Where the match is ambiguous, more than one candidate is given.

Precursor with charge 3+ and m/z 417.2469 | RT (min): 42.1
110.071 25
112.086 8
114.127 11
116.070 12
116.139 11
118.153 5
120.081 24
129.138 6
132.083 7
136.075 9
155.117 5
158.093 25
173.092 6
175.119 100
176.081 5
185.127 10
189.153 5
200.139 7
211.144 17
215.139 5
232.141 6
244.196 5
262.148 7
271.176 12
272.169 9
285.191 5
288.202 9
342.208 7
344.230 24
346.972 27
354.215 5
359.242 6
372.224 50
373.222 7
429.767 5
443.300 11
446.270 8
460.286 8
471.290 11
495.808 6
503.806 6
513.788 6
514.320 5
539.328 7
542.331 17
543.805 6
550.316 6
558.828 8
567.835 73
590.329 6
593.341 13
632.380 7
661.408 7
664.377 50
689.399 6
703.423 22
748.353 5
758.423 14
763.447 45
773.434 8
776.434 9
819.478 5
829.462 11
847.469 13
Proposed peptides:
1) [+28.0313]-SGSAK[+28.0313]VAFSAIR: 90%
PTMs: dimethylation on the N-terminus and dimethylation on K5 | Chemical formula: C56H96N16O16 | Share of listed intensity explained: 56% | Bond coverage: 11 of 11 | From protein: Cerebellin-1 (Cbln1, Q9R171) | Position in protein: 57-68 | Protein's organism: Mus musculus | Measured neutral mass: 1248.719 Da | Order taken from the database: none
Annotation: 175.12 y1, 567.84 y11²⁺, 664.38 y6, 372.22 GSAK[+28.0313] internal, 763.45 y7, 158.09 y1-NH3, 120.08 imm F, 593.34 y5, 271.18 y2-NH3, 116.07 b1, 185.13 AI internal, 288.20 y2, 460.29 y8²⁺, 558.83 y11-H2O²⁺, 112.09 imm R-NH3, 446.27 y4, 342.21 y3-NH3, 373.22 y7-H2O²⁺, 539.33 y10²⁺, 495.81 y9²⁺, 359.24 y3, 173.09 b2

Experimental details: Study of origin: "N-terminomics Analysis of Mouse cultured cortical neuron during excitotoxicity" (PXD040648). The sample was taken from Mus musculus. The study asks which neuronal proteins are proteolytically processed during glutamate-induced excitotoxicity, using N-terminomics (TAILS) on cultured mouse cortical neurons. Untreated neurons and neurons treated with 100 µM glutamate, with or without 20 µM calpeptin, for 30 or 240 min were differentially dimethyl-labelled and combined 1:1, in three biological replicates. These runs appear to be fractions of a calpeptin plus glutamate, 240 min, replicate 3 mix. Sample details: strain: C57BL/6; material: primary cortical neurons (embryonic, 7 days in vitro); medium: neurobasal medium with B27; extract: N-terminal peptide enrichment (TAILS); fraction: fraction 2. Digestion protease: trypsin. Run on LTQ Orbitrap, fragmented with HCD.